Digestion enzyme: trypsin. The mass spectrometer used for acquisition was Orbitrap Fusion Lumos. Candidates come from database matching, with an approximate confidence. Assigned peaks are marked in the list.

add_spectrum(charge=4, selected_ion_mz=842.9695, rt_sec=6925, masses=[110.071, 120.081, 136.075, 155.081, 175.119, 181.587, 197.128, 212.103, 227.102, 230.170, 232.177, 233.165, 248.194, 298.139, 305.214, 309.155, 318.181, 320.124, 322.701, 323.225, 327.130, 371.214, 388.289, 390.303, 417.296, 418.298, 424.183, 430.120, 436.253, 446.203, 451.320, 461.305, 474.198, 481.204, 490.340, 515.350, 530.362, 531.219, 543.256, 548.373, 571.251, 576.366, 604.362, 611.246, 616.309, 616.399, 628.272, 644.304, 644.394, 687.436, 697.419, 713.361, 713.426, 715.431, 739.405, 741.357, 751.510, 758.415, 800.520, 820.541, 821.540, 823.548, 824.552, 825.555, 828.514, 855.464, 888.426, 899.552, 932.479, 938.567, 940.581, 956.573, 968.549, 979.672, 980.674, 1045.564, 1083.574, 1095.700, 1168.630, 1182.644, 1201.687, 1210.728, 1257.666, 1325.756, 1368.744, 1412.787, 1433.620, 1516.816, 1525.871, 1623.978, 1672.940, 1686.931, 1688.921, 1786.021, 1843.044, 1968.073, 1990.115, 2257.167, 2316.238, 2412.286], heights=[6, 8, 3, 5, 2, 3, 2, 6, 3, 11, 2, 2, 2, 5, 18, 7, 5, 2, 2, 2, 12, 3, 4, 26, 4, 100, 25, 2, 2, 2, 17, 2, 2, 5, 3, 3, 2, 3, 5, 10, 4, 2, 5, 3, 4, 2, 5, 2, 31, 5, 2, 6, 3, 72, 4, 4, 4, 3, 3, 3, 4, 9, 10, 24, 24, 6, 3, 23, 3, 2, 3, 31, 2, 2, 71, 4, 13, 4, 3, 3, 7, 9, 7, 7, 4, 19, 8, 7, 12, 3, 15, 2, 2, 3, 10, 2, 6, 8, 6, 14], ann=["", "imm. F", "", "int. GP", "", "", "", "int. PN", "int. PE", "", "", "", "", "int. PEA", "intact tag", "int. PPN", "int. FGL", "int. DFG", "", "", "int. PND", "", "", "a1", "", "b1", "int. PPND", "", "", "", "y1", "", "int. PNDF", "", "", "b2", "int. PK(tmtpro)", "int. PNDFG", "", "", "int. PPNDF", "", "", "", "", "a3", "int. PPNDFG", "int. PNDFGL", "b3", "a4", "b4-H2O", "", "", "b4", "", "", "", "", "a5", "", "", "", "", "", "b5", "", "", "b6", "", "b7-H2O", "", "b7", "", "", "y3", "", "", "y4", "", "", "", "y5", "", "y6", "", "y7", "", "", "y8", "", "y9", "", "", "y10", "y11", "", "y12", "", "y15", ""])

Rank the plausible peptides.
(tmtpro)-IPEALAGPPNDFGLFLSDDDPK(tmtpro)K(tmtpro)
Estimated probability: 99%